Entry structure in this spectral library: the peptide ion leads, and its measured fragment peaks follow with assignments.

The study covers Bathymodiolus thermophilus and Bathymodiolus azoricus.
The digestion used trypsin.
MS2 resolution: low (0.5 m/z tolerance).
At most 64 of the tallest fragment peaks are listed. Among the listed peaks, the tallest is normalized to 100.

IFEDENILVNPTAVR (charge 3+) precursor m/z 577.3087
229.23 7
261.26 10 b2
272.26 8 y5++
286.82 7
320.57 8
329.56 11
355.03 7
378.89 14 y7++
426.41 8
431.21 13 b7++
435.47 20 y8++
462.32 8
482.50 8
487.95 51 b8++
505.36 10 b4
520.28 10
525.44 10
528.37 9 b9-H2O++
537.25 100 b9++
537.89 26
543.32 66 y5
544.45 12 y5 M+1
548.50 7
549.42 7
559.38 25
560.24 14
561.19 14
565.72 25
566.38 8
568.04 25
569.06 13
571.10 13
612.30 7
639.54 9
657.45 99 y6
658.51 26 y6 M+1
693.24 12
694.41 8
707.64 7
720.29 7
726.87 15
727.59 11
735.52 8 y13++
739.65 10
742.33 7
748.50 16 b6
750.90 7
756.49 39 y7
757.83 18
758.63 7
800.78 14
813.60 18
821.55 13
844.52 11
861.45 44 b7
862.44 7 b7 M+1
869.52 8 y8
871.55 22
940.60 7
957.46 11
960.75 8
974.57 36 b8
975.56 25 b8 M+1
1073.53 8 b9
Est. probability: 0.99

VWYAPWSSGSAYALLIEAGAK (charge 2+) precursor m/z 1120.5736
449.28 20 b3
475.30 12 y5
520.29 19 b4
521.27 7 b4 M+1
588.26 13 y6
589.31 7
701.50 16 y7
803.48 8 b6
814.59 12 y8
815.58 6 y8 M+1
851.91 7
861.24 96 y17++
862.04 21
885.55 16 y9
886.63 6 y9 M+1
890.52 5 b7
896.74 43 y18++
897.65 8
958.43 6
959.58 6 b8-H2O
977.82 17
978.58 21
1034.55 5 b9
1035.54 8
1048.67 25 y10
1049.63 17 y10 M+1
1071.24 5 y20++
1089.61 5
1102.88 6
1103.63 14 b10-H2O
1136.58 14
1192.62 10 b11
1206.76 9 y12
1207.82 13
1249.64 21
1263.77 35 y13
1264.74 24 y13 M+1
1265.78 6
1350.76 28 y14
1351.85 24 y14 M+1
1352.73 5
1355.78 5 b12
1356.66 5 b12 M+1
1362.65 6
1437.77 25 y15
1438.81 27 y15 M+1
1439.77 10
1463.75 11
1539.74 6 b14
1540.77 6 b14 M+1
1593.00 7
1623.93 7 y16
1625.07 6 y16 M+1
1652.82 8 b15
1653.88 5 b15 M+1
1703.01 6 y17-H2O
1720.99 100 y17
1721.96 81 y17 M+1
1722.96 36
1766.00 6 b16
1766.95 9
1792.07 14 y18
1793.00 7 y18 M+1
1894.98 5 b17
Est. probability: 0.99

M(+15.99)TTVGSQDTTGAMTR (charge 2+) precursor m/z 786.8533
249.22 14 b2
276.26 7 y2
332.27 24 b3-H2O
403.34 11
407.28 23 y3
413.24 5
431.23 17 b4-H2O
432.25 5 b4-H2O M+1
449.23 6 b4
456.34 19
535.24 16 y5
536.21 5 y5 M+1
555.27 8
558.52 5
573.36 13
612.40 5 y12++
636.30 23 y6
645.25 13
663.13 11 y13++
666.79 5
689.20 7
701.44 9
703.42 7 b7-H2O
721.65 5
723.39 6
737.35 15 y7
745.71 5
751.44 7
755.08 27
755.90 5
759.07 7
760.27 10
761.22 5
763.73 8
768.93 38
769.55 38
770.59 9
771.96 8
777.76 27 p-H2O++
778.43 16
836.51 9
846.89 6
852.39 23 y8
901.95 6
980.43 19 y9
1005.71 5
1020.42 18 b10-H2O
1023.18 5
1067.53 18 y10
1068.49 6 y10 M+1
1084.61 5
1106.58 5 y11-H2O
1124.49 100 y11
1125.52 41 y11 M+1
1126.44 5
1148.54 7 b12-H2O
1166.55 6 b12
1205.49 6 y12-H2O
1223.57 33 y12
1224.53 23 y12 M+1
1262.62 9
1279.66 6 b13-H2O
1297.46 11 b13
1324.65 20 y13
Est. probability: 0.99

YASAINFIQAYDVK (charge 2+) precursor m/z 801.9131
361.31 23 y3
362.26 8 y3 M+1
393.25 8 b4
417.39 8
488.42 18
506.38 12 b5
524.36 15 y4
525.36 13
562.92 8
595.31 31 y5
596.41 8 y5 M+1
636.29 12
638.32 8
654.49 10
657.95 12
676.38 12
677.25 17
684.92 30 y12++
688.30 11
721.53 13
722.77 10
723.45 43 y6
724.51 8 y6 M+1
733.39 10
739.55 8 a7
750.53 15
751.65 21
752.60 10
758.61 14
759.36 13
767.39 21 b7
768.69 11
781.61 8
784.25 17
785.35 17
793.55 34
836.45 28 y7
837.46 33
862.53 10 b8-H2O
863.52 14 b8-NH3
953.62 9
963.15 12
981.60 16
983.13 13
983.74 11 y8
985.74 9
1008.86 11
1026.54 13
1079.50 15 b10
1097.58 100 y9
1098.52 57 y9 M+1
1099.44 14
1100.68 11
1129.04 13
1210.71 11 y10
1211.72 12
1242.72 15 b11
1243.75 17
1281.64 8 y11
1282.71 10
1283.74 8
1327.69 9
1369.74 12
1392.81 8
Est. probability: 0.99

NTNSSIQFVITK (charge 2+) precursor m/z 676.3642
216.05 6 b2
248.14 6 y2
361.34 7 y3
417.36 7
460.40 8 y4
530.33 11
536.23 7
565.44 6
568.56 8
574.61 7
581.38 6
584.44 9
590.47 7
599.42 15
600.44 6
605.73 6
606.55 7
607.43 11 y5
609.90 7
612.18 16
619.47 24 y11++
625.63 5
632.72 10
636.88 6
640.61 13
641.44 8
644.09 10
645.08 18
645.81 10
647.41 11
650.62 14
653.95 9
655.38 14
656.31 11
658.18 40
659.14 51
660.57 8
662.89 6
663.65 5
664.64 22
665.71 6
667.20 100 p-H2O++
667.91 83
699.36 7
735.43 11 y6
736.51 10
797.41 13
798.52 6
848.56 12 y7
849.61 7 y7 M+1
869.39 19
870.50 7
881.58 20
882.51 9
891.75 6
935.62 16 y8
974.48 7 b9-NH3
991.59 7 b9
1022.51 16 y9
1023.53 9 y9 M+1
1074.53 6
1104.51 7 b10
1136.59 24 y10
1137.60 6 y10 M+1
Est. probability: 0.99